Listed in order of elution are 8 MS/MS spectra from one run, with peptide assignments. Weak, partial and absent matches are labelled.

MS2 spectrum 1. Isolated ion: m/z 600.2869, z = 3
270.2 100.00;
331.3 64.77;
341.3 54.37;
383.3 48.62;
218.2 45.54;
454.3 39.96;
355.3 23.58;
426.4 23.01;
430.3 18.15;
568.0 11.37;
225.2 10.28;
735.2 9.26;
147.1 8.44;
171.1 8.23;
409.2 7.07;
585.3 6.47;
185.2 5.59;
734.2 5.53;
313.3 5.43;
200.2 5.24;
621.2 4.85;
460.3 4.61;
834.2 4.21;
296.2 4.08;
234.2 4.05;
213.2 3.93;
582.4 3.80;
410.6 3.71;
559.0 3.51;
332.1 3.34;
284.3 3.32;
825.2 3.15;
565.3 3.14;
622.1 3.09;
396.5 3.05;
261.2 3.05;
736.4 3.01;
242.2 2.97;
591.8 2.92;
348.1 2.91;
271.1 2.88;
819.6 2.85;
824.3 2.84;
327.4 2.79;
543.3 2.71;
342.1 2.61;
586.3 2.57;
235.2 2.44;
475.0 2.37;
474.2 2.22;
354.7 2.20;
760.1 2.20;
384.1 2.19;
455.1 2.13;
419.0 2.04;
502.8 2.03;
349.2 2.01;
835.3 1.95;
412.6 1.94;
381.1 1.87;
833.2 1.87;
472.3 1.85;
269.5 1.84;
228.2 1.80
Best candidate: RVSLEPHQGPGT[Phospho]PESK (75%); none of these (25%)
Peak annotations:
147.1  y1 +K
234.2  y2 +S
460.3  y4 +PE
585.3  b5
819.6  b7 +PH
502.8  b9(2+) +QG
543.3  y5-98
621.2  b12-98(2+)
568.0  p-98(3+)
586.3  b5 M+1

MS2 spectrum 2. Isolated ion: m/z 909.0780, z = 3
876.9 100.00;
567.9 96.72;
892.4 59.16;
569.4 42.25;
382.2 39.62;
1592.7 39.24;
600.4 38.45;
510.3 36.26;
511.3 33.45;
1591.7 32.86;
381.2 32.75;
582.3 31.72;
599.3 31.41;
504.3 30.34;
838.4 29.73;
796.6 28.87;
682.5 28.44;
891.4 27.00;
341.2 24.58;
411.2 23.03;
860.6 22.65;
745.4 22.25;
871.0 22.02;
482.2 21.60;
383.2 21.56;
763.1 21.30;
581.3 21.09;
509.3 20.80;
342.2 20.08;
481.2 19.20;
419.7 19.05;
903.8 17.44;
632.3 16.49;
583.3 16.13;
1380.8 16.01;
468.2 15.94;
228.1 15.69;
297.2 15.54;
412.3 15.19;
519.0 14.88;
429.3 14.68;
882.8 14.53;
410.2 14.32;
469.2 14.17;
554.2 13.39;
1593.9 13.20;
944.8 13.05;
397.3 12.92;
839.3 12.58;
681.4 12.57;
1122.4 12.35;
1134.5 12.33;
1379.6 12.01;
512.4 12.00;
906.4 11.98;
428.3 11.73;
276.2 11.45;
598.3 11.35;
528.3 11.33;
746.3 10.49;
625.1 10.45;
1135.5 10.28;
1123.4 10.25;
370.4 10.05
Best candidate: RRSS[Phospho]TVAPAQPDGAESEWTDVETR (40%); RRS[Phospho]STVAPAQPDGAESEWTDVETR (30%); RRSST[Phospho]VAPAQPDGAESEWTDVETR (15%); none of these (15%)
Localization is not certain.
Species: Homo sapiens
Peak annotations (best match):
276.2  y2 +TR
504.3  y4 +VE
906.4  y7 +WTD
1122.4  y9 +SE
1379.6  y12 +GAE
1591.7  y14 +PD
796.6  y14(2+)
860.6  y15(2+) +Q
944.8  y17(2+) +PA
838.4  b7
468.2  b8(2+) +P
1134.5  b10 +AQ
567.9  b10(2+)
681.4  y12-18(2+)
382.2  b3-18
519.0  b10-98(2+)
625.1  b12-98(2+)
1592.7  b16-98
419.7  b7(2+) or b8-98(2+)
876.9  p-98(3+)
839.3  b7 M+1
1123.4  y9 M+1
1135.5  b10 M+1
1593.9  b16-98 M+1

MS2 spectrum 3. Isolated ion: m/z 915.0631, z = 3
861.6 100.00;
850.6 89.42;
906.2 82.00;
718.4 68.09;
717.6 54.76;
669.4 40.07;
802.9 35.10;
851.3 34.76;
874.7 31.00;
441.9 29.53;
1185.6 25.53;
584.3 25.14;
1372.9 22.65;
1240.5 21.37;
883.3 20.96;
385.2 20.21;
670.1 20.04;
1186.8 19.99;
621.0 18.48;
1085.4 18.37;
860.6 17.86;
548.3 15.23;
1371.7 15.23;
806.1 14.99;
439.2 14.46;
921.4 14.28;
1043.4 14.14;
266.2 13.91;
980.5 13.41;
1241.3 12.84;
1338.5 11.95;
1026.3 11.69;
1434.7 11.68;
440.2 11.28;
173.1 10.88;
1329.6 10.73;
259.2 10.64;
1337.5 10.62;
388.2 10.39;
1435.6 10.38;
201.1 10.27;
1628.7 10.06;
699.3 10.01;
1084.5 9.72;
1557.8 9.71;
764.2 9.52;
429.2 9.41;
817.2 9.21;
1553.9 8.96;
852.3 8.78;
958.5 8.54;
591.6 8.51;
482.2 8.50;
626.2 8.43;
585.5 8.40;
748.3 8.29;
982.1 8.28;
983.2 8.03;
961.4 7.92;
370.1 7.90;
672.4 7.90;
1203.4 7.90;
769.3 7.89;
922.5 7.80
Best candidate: EEEEEAYYPPAPPPYSETDSQASR selected as M+1 (90%)
Share of listed intensity explained: 28%
Backbone bonds with an ion: 8 of 23
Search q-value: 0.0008
Species: Homo sapiens
Peak annotations:
548.3  y5
764.2  y7 +TD
980.5  y9 +SE
1240.5  y11 +PY
621.0  y11(2+)
1337.5  y12 +P
669.4  y12(2+)
1434.7  y13 +P
850.6  y16(2+) +PPA
388.2  b3 +EEE
1043.4  b8
370.1  b3-18
699.3  b6-18
259.2  b2 or b4(2+)
717.6  y13(2+) or b6
1435.6  y13 M+1

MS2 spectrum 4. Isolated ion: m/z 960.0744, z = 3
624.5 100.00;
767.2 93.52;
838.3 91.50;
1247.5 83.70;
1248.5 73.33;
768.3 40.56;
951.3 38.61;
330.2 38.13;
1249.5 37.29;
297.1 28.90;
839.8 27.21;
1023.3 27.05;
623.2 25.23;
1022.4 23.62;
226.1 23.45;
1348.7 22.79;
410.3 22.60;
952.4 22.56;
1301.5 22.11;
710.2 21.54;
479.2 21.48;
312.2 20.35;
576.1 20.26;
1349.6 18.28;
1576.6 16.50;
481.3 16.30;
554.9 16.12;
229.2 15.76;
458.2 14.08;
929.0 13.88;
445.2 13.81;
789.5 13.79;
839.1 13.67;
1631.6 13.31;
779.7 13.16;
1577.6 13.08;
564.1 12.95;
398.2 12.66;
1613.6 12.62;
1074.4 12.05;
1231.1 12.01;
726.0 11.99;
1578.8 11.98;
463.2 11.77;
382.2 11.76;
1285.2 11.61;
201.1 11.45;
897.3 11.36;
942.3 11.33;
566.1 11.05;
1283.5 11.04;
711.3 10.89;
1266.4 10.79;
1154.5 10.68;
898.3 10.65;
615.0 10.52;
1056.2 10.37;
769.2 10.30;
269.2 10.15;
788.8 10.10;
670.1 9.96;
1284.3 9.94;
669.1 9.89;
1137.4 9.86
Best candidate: SSSSNLGADDGYM[Oxidation]PMTPGAALAGSGSGSC[Carbamidomethyl]R selected as M+1 (90%)
Share of listed intensity explained: 63%
Backbone bonds with an ion: 14 of 29
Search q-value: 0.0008
Species: Homo sapiens
Peak annotations:
479.2  y4
566.1  y5 +S
623.2  y6 +G
312.2  y6(2+)
710.2  y7 +S
767.2  y8 +G
838.3  y9 +A
951.3  y10 +L
1022.4  y11 +A
1247.5  y14 +PGA
624.5  y14(2+)
1348.7  y15 +T
1576.6  y17 +PM
788.8  y17(2+)
463.2  b5
576.1  b6 +L
1154.5  b12
1301.5  b13 +M[Oxidation]
1056.2  b22(2+)
445.2  b5-18
1137.4  b12-17
1283.5  b13-18
1613.6  b16-17
711.3  y7 M+1
768.3  y8 M+1
839.1  y9 M+1
952.4  y10 M+1
1248.5  y14 M+1
1284.3  b13-18 M+1
1349.6  y15 M+1
1577.6  y17 M+1

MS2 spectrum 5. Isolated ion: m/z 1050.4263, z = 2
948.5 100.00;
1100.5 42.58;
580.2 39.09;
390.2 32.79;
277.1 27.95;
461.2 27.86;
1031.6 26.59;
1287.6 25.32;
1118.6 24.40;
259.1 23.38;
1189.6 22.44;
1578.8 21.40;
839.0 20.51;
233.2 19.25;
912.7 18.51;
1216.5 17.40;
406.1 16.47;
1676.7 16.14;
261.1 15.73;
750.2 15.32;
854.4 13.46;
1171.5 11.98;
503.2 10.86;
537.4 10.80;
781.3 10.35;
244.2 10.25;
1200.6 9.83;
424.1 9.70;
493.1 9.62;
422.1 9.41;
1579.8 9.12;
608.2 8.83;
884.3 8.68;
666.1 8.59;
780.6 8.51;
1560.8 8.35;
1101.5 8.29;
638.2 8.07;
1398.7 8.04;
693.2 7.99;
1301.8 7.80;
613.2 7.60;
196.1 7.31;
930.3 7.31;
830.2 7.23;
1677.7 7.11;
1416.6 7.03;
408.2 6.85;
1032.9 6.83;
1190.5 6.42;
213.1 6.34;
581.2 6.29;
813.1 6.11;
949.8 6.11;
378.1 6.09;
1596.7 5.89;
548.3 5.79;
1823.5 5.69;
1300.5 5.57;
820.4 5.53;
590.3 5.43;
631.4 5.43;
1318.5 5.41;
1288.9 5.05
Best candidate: EM[Oxidation]FPYEAST[Phospho]PTGISASC[Carbamidomethyl]R (80%); EM[Oxidation]FPYEAS[Phospho]TPTGISASC[Carbamidomethyl]R (15%)
Localization is not certain.
Species: Homo sapiens
Peak annotations (best match):
422.1  y3 +SC[Carbamidomethyl]R
580.2  y5 +SA
693.2  y6 +I
750.2  y7 +G
948.5  y9 +PT
1216.5  y11 +ST[Phospho]
1287.6  y12 +A
1416.6  y13 +E
1676.7  y15 +PY
839.0  y15(2+)
912.7  y16(2+) +F
277.1  b2 +EM[Oxidation]
424.1  b3 +F
813.1  b6 +PYE
884.3  b7 +A
930.3  y9-18
1031.6  y10-98
1118.6  y11-98
1189.6  y12-98
1318.5  y13-98
1398.7  y13-18
781.3  y14-18(2+)
1578.8  y15-98
259.1  b2-18
406.1  b3-18
503.2  b4-18
666.1  b5-18
493.1  y4 or a4
581.2  y5 M+1
1190.5  y12-98 M+1
1677.7  y15 M+1

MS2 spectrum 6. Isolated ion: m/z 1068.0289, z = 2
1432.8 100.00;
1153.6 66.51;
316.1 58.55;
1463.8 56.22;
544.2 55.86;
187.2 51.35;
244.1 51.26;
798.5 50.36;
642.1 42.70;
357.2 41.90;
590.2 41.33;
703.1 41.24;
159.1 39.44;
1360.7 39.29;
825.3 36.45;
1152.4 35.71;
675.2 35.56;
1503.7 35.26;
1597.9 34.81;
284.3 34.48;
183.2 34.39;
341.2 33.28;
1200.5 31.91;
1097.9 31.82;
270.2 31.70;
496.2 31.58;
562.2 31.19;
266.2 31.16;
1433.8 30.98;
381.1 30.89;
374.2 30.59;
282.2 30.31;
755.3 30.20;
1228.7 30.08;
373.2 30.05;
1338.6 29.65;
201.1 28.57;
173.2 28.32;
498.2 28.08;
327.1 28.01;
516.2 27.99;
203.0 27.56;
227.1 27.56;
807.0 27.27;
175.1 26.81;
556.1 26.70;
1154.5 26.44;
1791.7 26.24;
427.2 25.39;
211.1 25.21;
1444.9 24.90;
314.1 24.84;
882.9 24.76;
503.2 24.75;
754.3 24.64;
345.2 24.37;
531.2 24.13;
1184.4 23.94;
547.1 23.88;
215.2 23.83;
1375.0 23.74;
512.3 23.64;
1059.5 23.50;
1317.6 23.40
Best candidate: FPEEEAPSTVLSQN[Deamidated]LFTPK (50%); FPEEEAPSTVLSQ[Deamidated]NLFTPK (25%); none of these (25%)
Localization is not certain.
Peak annotations (best match):
244.1  y2 +PK
345.2  y3 +T
1432.8  y13
1503.7  y14 +A
374.2  b3 +FPE
503.2  b4 +E
703.1  b6 +EA
1200.5  b11
327.1  y3-18
1317.6  y12-18
675.2  a6
227.1  b2-18 or y2-17
1433.8  y13 M+1

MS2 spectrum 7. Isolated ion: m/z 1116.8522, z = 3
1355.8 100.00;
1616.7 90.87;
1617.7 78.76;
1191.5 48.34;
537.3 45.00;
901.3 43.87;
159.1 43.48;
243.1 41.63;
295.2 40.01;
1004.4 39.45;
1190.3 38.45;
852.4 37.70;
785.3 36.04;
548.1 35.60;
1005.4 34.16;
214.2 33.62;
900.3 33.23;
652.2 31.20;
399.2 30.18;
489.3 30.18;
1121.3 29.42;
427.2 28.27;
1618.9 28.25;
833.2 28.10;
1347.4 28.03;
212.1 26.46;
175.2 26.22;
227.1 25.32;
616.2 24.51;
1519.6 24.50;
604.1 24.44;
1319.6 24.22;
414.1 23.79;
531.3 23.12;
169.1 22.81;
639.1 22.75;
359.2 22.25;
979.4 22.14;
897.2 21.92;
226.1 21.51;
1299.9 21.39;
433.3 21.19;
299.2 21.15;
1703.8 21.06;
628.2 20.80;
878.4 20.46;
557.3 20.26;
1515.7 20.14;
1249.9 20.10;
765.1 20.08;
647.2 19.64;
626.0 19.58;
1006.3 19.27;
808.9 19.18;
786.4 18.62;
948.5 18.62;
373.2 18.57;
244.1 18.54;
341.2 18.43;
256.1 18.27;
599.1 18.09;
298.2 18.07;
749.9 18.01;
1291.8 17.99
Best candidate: FM[Oxidation]QTDPNWANFLYDASSHQVTLLDFGASR selected as M+1 (85%); none of these (15%)
Share of listed intensity explained: 23%
Backbone bonds with an ion: 11 of 28
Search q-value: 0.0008
Species: Homo sapiens
Peak annotations:
175.2  y1 +R
537.3  y5
652.2  y6 +D
878.4  y8 +LL
979.4  y9 +T
604.1  y11(2+) +QV
1703.8  y16
852.4  y16(2+)
1121.3  y20(2+)
1249.9  y22(2+) +WA
295.2  b2 +FM[Oxidation]
639.1  b5 +QTD
373.2  y4-17
833.2  b7-17
159.1  Imm-W

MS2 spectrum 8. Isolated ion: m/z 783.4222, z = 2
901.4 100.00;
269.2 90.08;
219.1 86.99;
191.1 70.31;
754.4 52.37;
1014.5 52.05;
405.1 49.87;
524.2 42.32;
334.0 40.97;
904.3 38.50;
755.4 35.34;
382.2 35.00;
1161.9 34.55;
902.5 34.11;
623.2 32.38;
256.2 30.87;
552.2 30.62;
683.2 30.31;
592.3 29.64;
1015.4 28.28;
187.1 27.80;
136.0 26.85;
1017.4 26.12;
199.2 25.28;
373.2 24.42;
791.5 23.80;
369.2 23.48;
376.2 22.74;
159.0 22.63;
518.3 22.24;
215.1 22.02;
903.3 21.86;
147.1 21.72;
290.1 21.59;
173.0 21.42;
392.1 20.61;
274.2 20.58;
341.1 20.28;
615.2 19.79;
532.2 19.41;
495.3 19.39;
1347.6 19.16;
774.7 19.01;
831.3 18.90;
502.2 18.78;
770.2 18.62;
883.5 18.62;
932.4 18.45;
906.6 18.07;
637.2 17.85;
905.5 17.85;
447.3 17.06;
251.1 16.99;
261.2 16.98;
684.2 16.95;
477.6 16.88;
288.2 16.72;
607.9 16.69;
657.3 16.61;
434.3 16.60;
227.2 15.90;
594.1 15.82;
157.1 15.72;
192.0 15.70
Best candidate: AFADFLFASTILHL (99%)
Share of listed intensity explained: 46%
Backbone bonds with an ion: 10 of 13
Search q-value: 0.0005
Species: Homo sapiens
Cleavage: one end was not made by the enzyme
Peak annotations:
269.2  y2 +HL
382.2  y3 +L
495.3  y4 +I
683.2  y6 +ST
754.4  y7 +A
901.4  y8 +F
1014.5  y9 +L
1347.6  y12 +ADF
219.1  b2 +AF
290.1  b3 +A
405.1  b4 +D
552.2  b5 +F
251.1  y2-18
191.1  a2
524.2  a5
637.2  a6
883.5  b8 or y8-18
684.2  y6 M+1
902.5  y8 M+1
1015.4  y9 M+1

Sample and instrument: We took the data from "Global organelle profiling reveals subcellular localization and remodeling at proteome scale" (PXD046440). Species in the dataset: Homo sapiens and Human coronavirus OC43. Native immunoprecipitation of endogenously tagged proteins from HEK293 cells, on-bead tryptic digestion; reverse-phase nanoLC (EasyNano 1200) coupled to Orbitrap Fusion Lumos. Recorded for this sample: strain: HEK293; material: cells. Digested with trypsin. How were the spectra acquired? On Orbitrap Fusion Lumos, using HCD. Low-resolution MS/MS; allow 0.5 m/z on fragment masses.